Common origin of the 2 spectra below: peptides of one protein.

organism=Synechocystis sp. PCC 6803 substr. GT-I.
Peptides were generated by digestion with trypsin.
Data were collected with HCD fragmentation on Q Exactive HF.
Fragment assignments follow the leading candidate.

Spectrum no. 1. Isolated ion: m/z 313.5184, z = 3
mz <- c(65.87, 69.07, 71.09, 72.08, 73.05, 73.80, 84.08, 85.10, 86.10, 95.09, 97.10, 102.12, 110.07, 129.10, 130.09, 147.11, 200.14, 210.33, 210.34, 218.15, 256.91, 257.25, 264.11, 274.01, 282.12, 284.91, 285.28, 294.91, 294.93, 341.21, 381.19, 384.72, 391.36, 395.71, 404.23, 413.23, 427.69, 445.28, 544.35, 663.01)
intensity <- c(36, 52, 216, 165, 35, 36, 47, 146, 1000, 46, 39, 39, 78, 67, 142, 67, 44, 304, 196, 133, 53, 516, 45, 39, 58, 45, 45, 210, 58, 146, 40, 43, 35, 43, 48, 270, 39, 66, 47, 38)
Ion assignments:
y(1) +K	147.11
y(2) +A	218.15
y(5) +AGV	445.28
y(6) +V	544.35
y(7) 2+ +H	341.21
y(8) 2+ +S	384.72
y(9) 2+ +G	413.23
y(1)-H2O	129.10
y(1)-NH3	130.09
y(2)-H2O	200.14
y(9)-H2O 2+	404.23
internal-GSH-H2O	264.11
internal-GSH	282.12
internal-GSHV	381.19
V immonium	72.08
K-NH3 immonium	84.08
L/I immonium	86.10
H immonium	110.07
Ranked matches: {"IGSHVAGVAK": 0.99}

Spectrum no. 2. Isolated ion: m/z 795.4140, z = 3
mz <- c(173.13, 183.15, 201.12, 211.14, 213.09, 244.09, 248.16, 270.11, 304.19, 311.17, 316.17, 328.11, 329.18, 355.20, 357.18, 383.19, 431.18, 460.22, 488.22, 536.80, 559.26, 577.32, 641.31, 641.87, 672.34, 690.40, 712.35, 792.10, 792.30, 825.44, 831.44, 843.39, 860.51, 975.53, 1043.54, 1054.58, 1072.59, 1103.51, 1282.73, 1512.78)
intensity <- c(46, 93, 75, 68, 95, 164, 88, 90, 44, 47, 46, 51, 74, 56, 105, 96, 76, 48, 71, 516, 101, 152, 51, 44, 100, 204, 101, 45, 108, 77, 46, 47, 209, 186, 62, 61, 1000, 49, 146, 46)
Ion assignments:
y(2) +TK	248.16
y(5) +SEI	577.32
y(6) +L	690.40
y(8) +GL	860.51
y(9) +D	975.53
y(10) +P	1072.59
y(10) 2+	536.80
y(12) +PL	1282.73
y(12) 2+	641.87
y(14) +DD	1512.78
b(3) +GDA	244.09
b(4) +I	357.18
b(5) +M	488.22
b(6) +A	559.26
b(7) +L	672.34
y(10)-H2O	1054.58
a(4)	329.18
a(5)	460.22
internal-LS-CO	173.13
internal-PL-CO	183.15
internal-LS	201.12
internal-PL	211.14
internal-DP	213.09
internal-PDG	270.11
internal-AIM	316.17
internal-DDP	328.11
internal-LPDG	383.19
internal-SLDD	431.18
Ranked matches: {"GDAIMALSLDDPLPDGLLSEITK": 0.99}

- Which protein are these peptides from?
  D-3-phosphoglycerate dehydrogenase (serA, P73821).

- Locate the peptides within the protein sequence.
  IGSHVAGVAK (178-187), GDAIMALSLDDPLPDGLLSEITK (520-542).

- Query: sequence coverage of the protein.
  That is 33 of 554 residues, so 6%.